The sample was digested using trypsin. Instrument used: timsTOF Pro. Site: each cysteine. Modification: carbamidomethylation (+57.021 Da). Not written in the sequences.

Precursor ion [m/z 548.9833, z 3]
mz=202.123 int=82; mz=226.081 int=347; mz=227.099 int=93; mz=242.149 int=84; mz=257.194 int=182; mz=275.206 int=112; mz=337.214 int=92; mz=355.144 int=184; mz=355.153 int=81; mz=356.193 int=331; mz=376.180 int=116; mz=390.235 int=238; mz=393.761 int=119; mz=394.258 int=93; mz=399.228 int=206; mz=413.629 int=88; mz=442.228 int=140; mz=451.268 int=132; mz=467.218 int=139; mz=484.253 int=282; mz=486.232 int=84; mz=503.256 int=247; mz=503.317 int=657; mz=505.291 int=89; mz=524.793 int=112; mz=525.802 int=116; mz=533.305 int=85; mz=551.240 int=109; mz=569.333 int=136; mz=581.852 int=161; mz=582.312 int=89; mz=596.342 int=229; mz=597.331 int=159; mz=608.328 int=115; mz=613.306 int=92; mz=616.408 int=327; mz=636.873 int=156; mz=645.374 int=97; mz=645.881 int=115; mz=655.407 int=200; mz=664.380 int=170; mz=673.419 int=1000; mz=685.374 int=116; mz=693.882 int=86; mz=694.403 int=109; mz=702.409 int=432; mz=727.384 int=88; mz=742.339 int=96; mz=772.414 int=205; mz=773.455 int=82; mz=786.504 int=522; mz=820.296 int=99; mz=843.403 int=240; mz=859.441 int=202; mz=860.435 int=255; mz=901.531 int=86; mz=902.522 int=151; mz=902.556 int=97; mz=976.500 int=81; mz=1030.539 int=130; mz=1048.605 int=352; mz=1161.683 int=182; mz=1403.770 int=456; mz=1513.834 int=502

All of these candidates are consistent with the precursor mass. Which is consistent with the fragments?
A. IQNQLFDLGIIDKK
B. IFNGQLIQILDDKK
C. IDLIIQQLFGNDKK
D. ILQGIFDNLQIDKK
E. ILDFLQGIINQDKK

A.

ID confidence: 0.99
Explained peaks:
y6 673.419
y4 503.317
y7 786.504
y13-H2O 1513.834
y12 1403.770
y12^2+ 702.409
y9 1048.605
b3 356.193
y5 616.408
b4 484.253
internal-NQLF 503.256
y3 390.235
b7 859.441
y6-H2O 655.407
y2-H2O 257.194
y10 1161.683
b5 597.331
y11-NH3^2+ 636.873
b4-NH3 467.218
y8^2+ 451.268
y7^2+ 393.761
y11^2+ 13C 645.881
y2 275.206
y11^2+ 645.374
y6^2+ 337.214
b6-NH3 727.384
y12-NH3^2+ 693.882
y8 901.531
b2 242.149